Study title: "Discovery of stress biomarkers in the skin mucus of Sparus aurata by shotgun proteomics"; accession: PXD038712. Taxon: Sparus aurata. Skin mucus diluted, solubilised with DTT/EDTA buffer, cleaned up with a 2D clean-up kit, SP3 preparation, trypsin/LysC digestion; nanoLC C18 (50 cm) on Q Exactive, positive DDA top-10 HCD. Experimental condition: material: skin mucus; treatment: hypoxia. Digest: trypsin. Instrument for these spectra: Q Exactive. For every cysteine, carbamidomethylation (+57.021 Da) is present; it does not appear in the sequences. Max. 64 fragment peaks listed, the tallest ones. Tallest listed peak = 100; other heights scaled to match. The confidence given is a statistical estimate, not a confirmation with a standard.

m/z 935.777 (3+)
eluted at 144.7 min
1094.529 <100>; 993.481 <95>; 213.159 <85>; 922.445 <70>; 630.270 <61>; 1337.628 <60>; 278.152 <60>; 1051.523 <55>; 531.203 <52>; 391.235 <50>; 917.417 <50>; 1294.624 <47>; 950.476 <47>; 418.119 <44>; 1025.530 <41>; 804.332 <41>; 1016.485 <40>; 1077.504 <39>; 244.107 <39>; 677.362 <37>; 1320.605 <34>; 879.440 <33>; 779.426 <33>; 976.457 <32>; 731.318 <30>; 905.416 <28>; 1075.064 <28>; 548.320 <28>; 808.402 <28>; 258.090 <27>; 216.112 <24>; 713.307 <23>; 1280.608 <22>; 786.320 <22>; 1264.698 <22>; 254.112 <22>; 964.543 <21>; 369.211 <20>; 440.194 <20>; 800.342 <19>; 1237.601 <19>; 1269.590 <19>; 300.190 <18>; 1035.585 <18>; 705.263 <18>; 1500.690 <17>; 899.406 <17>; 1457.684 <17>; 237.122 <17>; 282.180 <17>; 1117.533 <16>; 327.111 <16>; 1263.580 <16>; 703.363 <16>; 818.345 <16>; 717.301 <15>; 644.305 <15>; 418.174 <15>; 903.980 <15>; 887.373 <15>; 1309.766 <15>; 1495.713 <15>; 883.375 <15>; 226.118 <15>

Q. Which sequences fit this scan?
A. {"LVSSPCCIVTSTYGWTANMER[Deamidated]IMK": "fairly confident"}

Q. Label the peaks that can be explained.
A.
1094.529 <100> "y9"; 993.481 <95> "y8"; 213.159 <85> "b2"; 922.445 <70> "y7"; 630.270 <61> "int. PCCIV"; 1337.628 <60> "y11"; 278.152 <60> "y2"; 1051.523 <55> "none"; 531.203 <52> "int. PCCI"; 391.235 <50> "y3"; 917.417 <50> "b8"; 1294.624 <47> "none"; 950.476 <47> "none"; 418.119 <44> "int. PCC"; 1025.530 <41> "none"; 804.332 <41> "b7"; 1016.485 <40> "b9"; 1077.504 <39> "y9-NH3"; 244.107 <39> "int. GW"; 677.362 <37> "y5"; 1320.605 <34> "y11-NH3"; 879.440 <33> "none"; 779.426 <33> "none"; 976.457 <32> "y8-NH3"; 731.318 <30> "int. PCCIVT"; 905.416 <28> "y7-NH3"; 1075.064 <28> "none"; 548.320 <28> "y4"; 808.402 <28> "y6"; 258.090 <27> "int. PC"; 216.112 <24> "int. GW-CO"; 713.307 <23> "none"; 1280.608 <22> "y10"; 786.320 <22> "b7-H2O"; 1264.698 <22> "none"; 254.112 <22> "none"; 964.543 <21> "none"; 369.211 <20> "b4-H2O"; 440.194 <20> "none"; 800.342 <19> "none"; 1237.601 <19> "none"; 1269.590 <19> "none"; 300.190 <18> "b3"; 1035.585 <18> "none"; 705.263 <18> "none"; 1500.690 <17> "y12"; 899.406 <17> "b8-H2O"; 1457.684 <17> "none"; 237.122 <17> "none"; 282.180 <17> "b3-H2O"; 1117.533 <16> "b10"; 327.111 <16> "none"; 1263.580 <16> "y10-NH3"; 703.363 <16> "none"; 818.345 <16> "none"; 717.301 <15> "none"; 644.305 <15> "b6"; 418.174 <15> "int. MER[Deamidated]"; 903.980 <15> "none"; 887.373 <15> "none"; 1309.766 <15> "none"; 1495.713 <15> "none"; 883.375 <15> "none"; 226.118 <15> "none"